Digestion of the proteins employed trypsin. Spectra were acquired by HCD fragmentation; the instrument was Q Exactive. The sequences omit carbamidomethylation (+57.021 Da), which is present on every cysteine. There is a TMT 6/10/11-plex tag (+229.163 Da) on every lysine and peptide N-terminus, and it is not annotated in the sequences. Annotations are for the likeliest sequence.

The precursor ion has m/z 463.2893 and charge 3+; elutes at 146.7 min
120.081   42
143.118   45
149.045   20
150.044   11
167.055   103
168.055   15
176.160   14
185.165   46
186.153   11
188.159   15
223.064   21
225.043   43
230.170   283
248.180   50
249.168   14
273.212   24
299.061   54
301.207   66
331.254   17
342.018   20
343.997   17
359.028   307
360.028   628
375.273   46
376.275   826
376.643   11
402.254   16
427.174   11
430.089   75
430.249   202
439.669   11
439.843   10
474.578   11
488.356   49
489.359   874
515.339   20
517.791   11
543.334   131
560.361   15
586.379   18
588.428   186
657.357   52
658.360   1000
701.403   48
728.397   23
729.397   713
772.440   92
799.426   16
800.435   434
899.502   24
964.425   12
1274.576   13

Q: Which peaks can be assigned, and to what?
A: y1 = 376.275 | y2 = 489.359 | y3 = 588.428 | b1 = 301.207 | b2 = 430.249 | b3 = 543.334 | b4 = 658.360 | b5 = 729.397 | b6 = 800.435 | b7 = 899.502 | a1 = 273.212 | a2 = 402.254 | a3 = 515.339 | a5 = 701.403 | a6 = 772.440 | tag ion = 230.170

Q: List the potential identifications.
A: {"AELDAAVLK": "99%"}